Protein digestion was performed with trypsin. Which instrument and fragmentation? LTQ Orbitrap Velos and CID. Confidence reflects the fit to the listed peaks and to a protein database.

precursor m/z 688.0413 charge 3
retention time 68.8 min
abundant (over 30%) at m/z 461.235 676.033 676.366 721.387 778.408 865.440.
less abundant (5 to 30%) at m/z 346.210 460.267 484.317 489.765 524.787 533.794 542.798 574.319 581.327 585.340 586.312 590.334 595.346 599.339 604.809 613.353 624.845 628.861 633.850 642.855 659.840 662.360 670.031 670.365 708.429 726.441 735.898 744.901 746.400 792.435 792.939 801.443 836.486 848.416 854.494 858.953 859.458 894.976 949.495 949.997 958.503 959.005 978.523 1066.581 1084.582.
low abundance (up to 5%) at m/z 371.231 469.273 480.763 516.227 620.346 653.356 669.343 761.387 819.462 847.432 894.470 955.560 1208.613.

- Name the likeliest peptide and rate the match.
  ELKELLQTELSGFLDAQK
Probability: 0.99
Other candidates: nothing close

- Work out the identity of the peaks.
  346.210 y3 | 371.231 b3 | 461.235 y4 | 469.273 b8-H2O++ | 480.763 y9-H2O++ | 489.765 y9++ | 533.794 b9-H2O++ | 542.798 b9++ | 574.319 y5 | 590.334 b10-H2O++ | 595.346 b5-H2O | 599.339 b10++ | 604.809 y11++ | 613.353 b5 | 633.850 b11-H2O++ | 642.855 b11++ | 659.840 y12-H2O++ | 662.360 b12-H2O++ | 708.429 b6-H2O | 721.387 y6 | 726.441 b6 | 735.898 b13-H2O++ | 744.901 b13++ | 761.387 y7-NH3 | 778.408 y7 | 792.435 b14-H2O++ | 792.939 b14-H2O++ 13C | 801.443 b14++ | 836.486 b7-H2O | 847.432 y8-H2O | 848.416 y8-NH3 | 854.494 b7 | 858.953 b15++ | 859.458 b15++ 13C | 865.440 y8 | 894.470 b16++ | 894.976 b16++ 13C | 949.495 b17-H2O++ | 949.997 b17-NH3++ | 958.503 b17++ | 959.005 b17++ 13C | 978.523 y9 | 1066.581 b9-H2O | 1084.582 b9 | 1208.613 y11